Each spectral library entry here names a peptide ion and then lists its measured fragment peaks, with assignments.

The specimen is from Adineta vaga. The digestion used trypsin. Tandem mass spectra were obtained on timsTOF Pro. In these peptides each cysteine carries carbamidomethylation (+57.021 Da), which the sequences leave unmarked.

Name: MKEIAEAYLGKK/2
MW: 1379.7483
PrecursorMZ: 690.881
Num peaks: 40
213.126 2
260.141 5 b(2)
272.125 3 internal AEA
286.140 6
371.177 3 b(3)-H2O
372.187 3
389.186 20 b(3)
399.225 8
445.313 6 y(4)
470.264 2
502.273 7 b(4)
545.316 2
548.275 6
552.300 2 y(10)-H2O++
561.310 3 y(10)++
561.820 3
573.302 5 b(5)
608.377 12 y(5)
616.847 4 y(11)-NH3++
617.823 7 b(11)++
639.334 4
644.346 2
677.317 3
679.415 15 y(6)
702.345 5 b(6)
790.401 5
808.457 14 y(7)
879.464 2
879.494 52 y(8)
936.453 3 b(8)
992.539 8
992.580 28 y(9)
1049.528 4 b(9)
1103.608 8 y(10)-H2O
1105.559 4
1121.615 22 y(10)
1122.620 26 y(10) M+1
1249.718 37 y(11)
1362.746 11
1380.764 100 p
Confidence in the match: 99%

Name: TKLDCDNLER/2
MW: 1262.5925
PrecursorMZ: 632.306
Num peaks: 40
243.147 6
270.181 4
338.220 6
356.233 13
471.259 6
491.249 7
531.294 11 y(4)
557.287 5
574.807 4
574.816 9
576.272 4
581.784 6 y(9)++
592.296 10
613.824 6
623.299 4 p-H2O++
623.324 9
623.822 11
646.320 4 y(5)
705.378 9
756.364 4
792.405 19
806.349 14 y(6)
901.460 4
907.438 58
918.487 4
921.374 36 y(7)
1002.505 4
1013.468 5
1020.523 50
1029.505 5
1034.460 50 y(8)
1129.588 4
1148.621 20
1158.606 16
1163.552 11
1226.637 9
1246.583 8
1262.663 100
1263.606 97 p
5000.000 5
Confidence in the match: 99%

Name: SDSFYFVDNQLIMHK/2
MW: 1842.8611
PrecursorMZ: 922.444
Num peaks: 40
272.087 2 b(3)-H2O
284.173 3 y(2)
290.098 7 b(3)
391.143 2
391.162 5
398.171 3 internal SFY
409.174 5 a(4)
415.214 8 y(3)
419.157 7 b(4)-H2O
437.168 8 b(4)
513.196 3 internal DSFY
528.299 5 y(4)
554.221 3
572.234 9 a(5)
582.217 4 b(5)-H2O
600.232 12 b(5)
622.831 3 y(10)++
641.378 6 y(5)
665.297 2
719.305 5 a(6)
729.292 6 b(6)-H2O
747.302 7 b(6)
769.441 3 y(6)
778.392 3
818.372 2 a(7)
846.368 4 b(7)
883.484 9 y(7)
998.508 22 y(8)
1071.560 2
1097.552 2
1097.577 21 y(9)
1203.490 2 b(10)
1244.640 16 y(10)
1294.616 3
1407.708 16 y(11)
1641.808 8 y(13)
1825.849 8
1841.874 100
1843.981 3
5000.000 6
Confidence in the match: 99%